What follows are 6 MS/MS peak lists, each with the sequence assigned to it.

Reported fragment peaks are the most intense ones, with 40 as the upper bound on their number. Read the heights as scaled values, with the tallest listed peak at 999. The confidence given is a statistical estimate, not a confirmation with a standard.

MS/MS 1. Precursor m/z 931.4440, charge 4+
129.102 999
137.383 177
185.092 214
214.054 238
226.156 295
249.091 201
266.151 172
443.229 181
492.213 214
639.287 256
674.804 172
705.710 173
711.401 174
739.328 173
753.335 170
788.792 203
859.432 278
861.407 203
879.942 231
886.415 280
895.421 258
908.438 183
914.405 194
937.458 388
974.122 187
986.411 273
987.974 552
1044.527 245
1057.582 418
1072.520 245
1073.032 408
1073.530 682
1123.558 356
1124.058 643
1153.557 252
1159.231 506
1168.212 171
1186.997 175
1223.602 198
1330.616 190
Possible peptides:
- TM[Oxidation]KDQALKDDDAETGLTDGEEKEEPKEEEKLGK (0.90)
PTMs: oxidation on M2
What each peak is: 1057.582 y9, 879.942 y15^2+, 937.458 y16^2+, 987.974 y17^2+, 1044.527 y18^2+, 1073.032 y19^2+, 1123.558 y20^2+, 1223.602 y22^2+, 249.091 b2, 492.213 b4, 639.287 b11^2+, 674.804 b12^2+, 739.328 b13^2+, 129.102 y1-H2O, 185.092 b2-CH4SO, 1073.530 y19^2+ iso1, 1124.058 y20^2+ iso1

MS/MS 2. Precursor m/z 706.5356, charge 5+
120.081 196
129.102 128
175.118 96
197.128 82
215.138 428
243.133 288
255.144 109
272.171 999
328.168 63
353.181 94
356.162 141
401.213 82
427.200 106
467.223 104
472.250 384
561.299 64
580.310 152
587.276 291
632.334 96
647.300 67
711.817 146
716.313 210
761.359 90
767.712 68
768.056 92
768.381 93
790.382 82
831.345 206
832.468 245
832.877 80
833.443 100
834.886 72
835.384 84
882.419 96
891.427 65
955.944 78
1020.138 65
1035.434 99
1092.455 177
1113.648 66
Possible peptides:
- LEMDGHLNRGFHQEVFLGKDLGGFDEDAEPR (0.90)
PTMs: none
What each peak is: 175.118 y1, 272.171 y2, 401.213 y3, 472.250 y4, 587.276 y5, 716.313 y6, 831.345 y7, 1035.434 y9, 1092.455 y10, 243.133 b2, 832.877 b14^2+, 882.419 b15^2+, 955.944 b16^2+, 255.144 y2-NH3, 356.162 b3-H2O, 215.138 a2, 120.081 imm(F)

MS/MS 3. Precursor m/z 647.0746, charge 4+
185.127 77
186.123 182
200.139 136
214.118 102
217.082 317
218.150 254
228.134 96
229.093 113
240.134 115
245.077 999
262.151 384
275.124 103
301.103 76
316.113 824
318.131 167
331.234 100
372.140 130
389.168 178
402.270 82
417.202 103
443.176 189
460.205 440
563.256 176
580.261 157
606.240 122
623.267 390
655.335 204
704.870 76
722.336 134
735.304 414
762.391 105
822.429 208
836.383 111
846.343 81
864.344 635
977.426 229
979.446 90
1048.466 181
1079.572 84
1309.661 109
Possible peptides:
- [Carbamyl]-HHAAYVNNLNVTEEKYQEALAK (0.99)
PTMs: carbamylation on the N-terminus
What each peak is: 218.150 y2, 331.234 y3, 402.270 y4, 822.429 y7, 1079.572 y9, 1309.661 y11, 655.335 y11^2+, 704.870 y12^2+, 318.131 b2, 389.168 b3, 460.205 b4, 623.267 b5, 722.336 b6, 836.383 b7, 200.139 y2-H2O

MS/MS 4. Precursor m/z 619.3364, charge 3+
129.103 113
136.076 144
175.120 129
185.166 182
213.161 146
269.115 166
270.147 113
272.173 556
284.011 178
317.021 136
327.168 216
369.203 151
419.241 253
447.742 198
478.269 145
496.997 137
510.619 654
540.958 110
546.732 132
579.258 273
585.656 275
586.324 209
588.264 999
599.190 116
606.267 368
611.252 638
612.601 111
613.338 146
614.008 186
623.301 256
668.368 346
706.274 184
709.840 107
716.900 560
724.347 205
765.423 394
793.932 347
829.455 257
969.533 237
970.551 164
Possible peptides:
- TPAGPPPPPPPPLRN[Deamidated]GHR (0.90)
PTMs: deamidation on N15
What each peak is: 175.120 y1, 369.203 y3, 668.368 y12^2+, 716.900 y13^2+, 765.423 y14^2+, 793.932 y15^2+, 829.455 y16^2+, 585.656 y17^3+, 270.147 b3, 327.168 b4, 623.301 y5-NH3, 613.338 precursor-H2O^3+

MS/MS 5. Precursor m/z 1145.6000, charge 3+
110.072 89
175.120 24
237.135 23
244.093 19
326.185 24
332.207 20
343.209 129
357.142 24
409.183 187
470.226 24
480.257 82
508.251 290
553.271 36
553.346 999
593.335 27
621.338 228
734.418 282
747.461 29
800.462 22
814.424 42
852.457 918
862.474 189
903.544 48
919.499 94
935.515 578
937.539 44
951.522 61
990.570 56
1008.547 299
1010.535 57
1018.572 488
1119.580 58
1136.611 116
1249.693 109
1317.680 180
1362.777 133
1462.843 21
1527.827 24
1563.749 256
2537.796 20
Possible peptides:
- DEKAGAYAAALQGYRDGVHVLLQGVPSDPLPAR (0.90)
PTMs: none
What each peak is: 175.120 y1, 343.209 y3, 553.346 y5, 852.457 y8, 951.522 y9, 1008.547 y10, 1136.611 y11, 1249.693 y12, 1362.777 y13, 935.515 y18^2+, 326.185 y3-NH3, 1119.580 y11-NH3, 237.135 internal-VH, 409.183 internal-DGVH, 110.072 imm(H)

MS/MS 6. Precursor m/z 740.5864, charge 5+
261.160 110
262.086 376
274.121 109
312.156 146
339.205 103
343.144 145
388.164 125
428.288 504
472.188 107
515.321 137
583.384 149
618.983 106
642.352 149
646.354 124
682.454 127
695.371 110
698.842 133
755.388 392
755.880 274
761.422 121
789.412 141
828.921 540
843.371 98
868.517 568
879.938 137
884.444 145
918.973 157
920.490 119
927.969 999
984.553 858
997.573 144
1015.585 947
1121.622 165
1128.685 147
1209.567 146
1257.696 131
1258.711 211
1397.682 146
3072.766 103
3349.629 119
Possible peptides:
- LLDKLVGEFLEVTC[Carbamidomethyl]INPTFIC[Carbamidomethyl]DHPQIMSPLAK (0.90)
PTMs: carbamidomethylation on C14 and carbamidomethylation on C21
What each peak is: 428.288 y4, 515.321 y5, 646.354 y6, 984.553 y9, 1121.622 y10, 698.842 y12^2+, 755.388 y13^2+, 828.921 y14^2+, 927.969 y16^2+, 618.983 y16^3+, 583.384 b5, 682.454 b6, 868.517 b8, 1015.585 b9, 1128.685 b10, 918.973 y16-H2O^2+, 997.573 b9-H2O, 261.160 internal-FL, 262.086 internal-TC[Carbamidomethyl], 274.121 internal-C[Carbamidomethyl]I, 339.205 internal-PQI, 388.164 internal-C[Carbamidomethyl]IN

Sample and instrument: The sample under study is from Homo sapiens. Digestion protease: trypsin. Fragmentation was carried out by HCD.